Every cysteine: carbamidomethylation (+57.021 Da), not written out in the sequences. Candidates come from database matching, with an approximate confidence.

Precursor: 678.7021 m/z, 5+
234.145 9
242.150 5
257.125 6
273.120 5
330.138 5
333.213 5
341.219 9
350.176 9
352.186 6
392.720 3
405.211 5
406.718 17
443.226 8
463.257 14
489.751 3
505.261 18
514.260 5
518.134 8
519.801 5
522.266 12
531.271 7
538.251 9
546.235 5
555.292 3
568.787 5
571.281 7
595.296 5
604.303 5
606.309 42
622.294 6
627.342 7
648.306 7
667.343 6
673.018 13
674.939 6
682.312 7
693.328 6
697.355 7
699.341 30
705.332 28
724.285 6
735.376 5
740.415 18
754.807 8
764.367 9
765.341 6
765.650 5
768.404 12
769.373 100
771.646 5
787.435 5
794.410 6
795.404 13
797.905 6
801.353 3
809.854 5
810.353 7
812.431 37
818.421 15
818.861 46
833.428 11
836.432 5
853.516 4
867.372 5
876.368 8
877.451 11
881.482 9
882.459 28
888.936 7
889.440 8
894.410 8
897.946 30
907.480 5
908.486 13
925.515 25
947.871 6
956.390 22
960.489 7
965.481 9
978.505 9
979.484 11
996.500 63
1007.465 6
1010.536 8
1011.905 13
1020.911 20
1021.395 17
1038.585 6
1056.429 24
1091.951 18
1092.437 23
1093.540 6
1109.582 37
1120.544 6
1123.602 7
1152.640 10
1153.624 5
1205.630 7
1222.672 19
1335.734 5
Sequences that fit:
1. AANDAHIALTTQAAECDPMYEIFLGGWGNSK with a calcium ion in place of two protons (+37.947 Da) (unlocalised) - 0.90
Observed mass: 3388.474 Da
Annotation:
234.145 → y2
257.125 → b3
405.211 → y4
489.751 → b10^2
531.271 → b11-H2O^2
595.296 → b12-H2O^2
604.303 → b12^2
648.306 → y6
693.328 → b7
705.332 → y7
764.367 → b8
818.421 → y8
867.372 → y15-H2O^2
876.368 → y15^2
877.451 → b9
947.871 → y16-NH3^2
956.390 → y16^2
960.489 → b10-H2O
965.481 → y9
978.505 → b10
1011.905 → y17-H2O^2
1020.911 → y17^2
1056.429 → y18^2
1091.951 → b20^2

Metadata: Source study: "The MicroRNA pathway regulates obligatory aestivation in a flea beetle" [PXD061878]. Sample species: Psylliodes chrysocephalus. Digestion: trypsin. Acquisition details: instrument Q Exactive, fragmentation HCD.